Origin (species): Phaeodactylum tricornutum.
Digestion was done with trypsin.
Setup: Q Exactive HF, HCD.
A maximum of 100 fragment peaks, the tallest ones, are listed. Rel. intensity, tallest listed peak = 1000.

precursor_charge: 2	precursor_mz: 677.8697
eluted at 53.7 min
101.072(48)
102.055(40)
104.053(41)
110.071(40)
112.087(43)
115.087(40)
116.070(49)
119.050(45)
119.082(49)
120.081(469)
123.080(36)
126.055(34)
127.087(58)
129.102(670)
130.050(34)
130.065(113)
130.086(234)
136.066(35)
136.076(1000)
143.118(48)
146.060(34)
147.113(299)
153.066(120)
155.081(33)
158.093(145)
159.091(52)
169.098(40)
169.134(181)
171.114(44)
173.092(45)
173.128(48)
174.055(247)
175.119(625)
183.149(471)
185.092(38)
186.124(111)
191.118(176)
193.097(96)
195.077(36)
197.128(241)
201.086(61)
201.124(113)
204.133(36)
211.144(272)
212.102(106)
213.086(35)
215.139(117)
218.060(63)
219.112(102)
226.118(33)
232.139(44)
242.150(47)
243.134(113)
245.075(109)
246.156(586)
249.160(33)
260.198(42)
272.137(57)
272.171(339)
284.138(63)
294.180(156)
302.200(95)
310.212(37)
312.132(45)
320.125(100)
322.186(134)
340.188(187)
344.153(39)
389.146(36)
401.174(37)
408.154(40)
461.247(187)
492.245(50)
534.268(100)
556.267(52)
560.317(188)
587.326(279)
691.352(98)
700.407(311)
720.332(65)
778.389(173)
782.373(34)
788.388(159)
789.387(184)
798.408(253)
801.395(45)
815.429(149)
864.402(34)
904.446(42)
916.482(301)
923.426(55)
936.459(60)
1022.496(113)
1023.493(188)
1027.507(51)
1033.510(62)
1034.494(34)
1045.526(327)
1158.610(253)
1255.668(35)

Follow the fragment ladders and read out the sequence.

Charge 2+ and m/z 677.8697 put the neutral mass of the precursor at 1353.725 Da.

The y series is read from the C-terminus and starts from water plus a proton (19.018):
y1 175.119: +156.101 = R
y2 232.139: +57.020 = G
y? 587.326: +355.187 = residues left unassigned
y? 700.407: +113.081 = L/I
y? 815.429: +115.022 = D
y? 916.482: +101.053 = T
y? 1045.526: +129.044 = E
y? 1158.610: +113.084 = L/I
y? 1255.668: +97.058 = P
Last y -> MH+ (whole peptide): 99.06 = V

b series | from N-terminus | start H+ (1.007):
b2 197.128: +196.121 = possibly P + V (order not shown)
b3 310.212: +113.084 = L/I

The steps fix VPLETDL<gap 355.187>GR, where a mass stands for residues that they leave open. Leu and Ile weigh the same, so both are written L.

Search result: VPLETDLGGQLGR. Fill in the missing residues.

Gap 355.187 -> GGQL (355.186)
The peptide's calculated mass is 1353.725 Da.

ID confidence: secure, 99%
Peak assignments:
101.072,Imm-Q
102.055,Imm-E
112.087,Imm-R-NH3
158.093,y1-NH3
169.134,a2
175.119,y1
197.128,b2
232.139,y2
310.212,b3
340.188,int PLE
587.326,y6
700.407,y7
798.408,y8-NH3
815.429,y8
916.482,y9
1027.507,y10-H2O
1045.526,y10
1158.610,y11
1255.668,y12
Probably co-isolated: AFTPTQSEETYSMVTANR, charge 3, m/z 678.31; its peaks: b2 219.112, y4 461.247, y5 560.317, y6 691.352, y7 778.389